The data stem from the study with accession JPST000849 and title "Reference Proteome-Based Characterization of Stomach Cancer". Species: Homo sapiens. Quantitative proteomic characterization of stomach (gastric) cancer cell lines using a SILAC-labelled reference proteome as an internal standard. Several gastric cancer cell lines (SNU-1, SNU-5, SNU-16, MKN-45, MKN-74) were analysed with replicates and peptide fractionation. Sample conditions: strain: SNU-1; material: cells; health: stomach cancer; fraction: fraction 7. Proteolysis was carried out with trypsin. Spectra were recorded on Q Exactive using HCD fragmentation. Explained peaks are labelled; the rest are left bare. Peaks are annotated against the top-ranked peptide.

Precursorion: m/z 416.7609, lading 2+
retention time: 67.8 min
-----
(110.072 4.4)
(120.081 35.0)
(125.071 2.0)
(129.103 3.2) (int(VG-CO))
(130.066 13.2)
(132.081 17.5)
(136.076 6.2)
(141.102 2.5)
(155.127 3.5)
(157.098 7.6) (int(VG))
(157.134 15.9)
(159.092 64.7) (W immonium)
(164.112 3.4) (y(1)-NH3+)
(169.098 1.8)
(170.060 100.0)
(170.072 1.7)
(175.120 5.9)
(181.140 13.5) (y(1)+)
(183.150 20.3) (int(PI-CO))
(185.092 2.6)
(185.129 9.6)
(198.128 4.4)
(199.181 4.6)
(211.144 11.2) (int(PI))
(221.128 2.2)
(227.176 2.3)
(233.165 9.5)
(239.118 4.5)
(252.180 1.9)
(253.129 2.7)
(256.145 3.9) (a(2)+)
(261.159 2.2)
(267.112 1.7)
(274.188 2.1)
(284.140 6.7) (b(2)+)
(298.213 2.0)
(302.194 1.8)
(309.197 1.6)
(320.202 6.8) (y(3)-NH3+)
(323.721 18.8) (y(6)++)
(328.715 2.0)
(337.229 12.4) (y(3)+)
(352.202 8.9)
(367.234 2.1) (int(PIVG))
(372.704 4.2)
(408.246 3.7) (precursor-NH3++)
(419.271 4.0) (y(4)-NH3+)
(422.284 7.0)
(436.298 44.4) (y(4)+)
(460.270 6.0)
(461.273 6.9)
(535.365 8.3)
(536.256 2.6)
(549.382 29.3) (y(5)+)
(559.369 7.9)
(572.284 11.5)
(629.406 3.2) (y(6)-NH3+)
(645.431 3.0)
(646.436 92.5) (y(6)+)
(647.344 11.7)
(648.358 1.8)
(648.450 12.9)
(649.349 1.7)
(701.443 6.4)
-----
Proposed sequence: WPIVGVR[Label:13C(6)]
Posterior probability: 0.99
Mods: a heavy SILAC label on R7
Formula: C34[13C]6H63N11O8
Precursor error: +1.2 ppm
Bonds covered: 5 of 6
From protein: Glycerol-3-phosphate dehydrogenase, mitochondrial (GPD2, P43304)
Protein positions: 519-525
Organism: Homo sapiens
Stretches of unproven order: G5-V6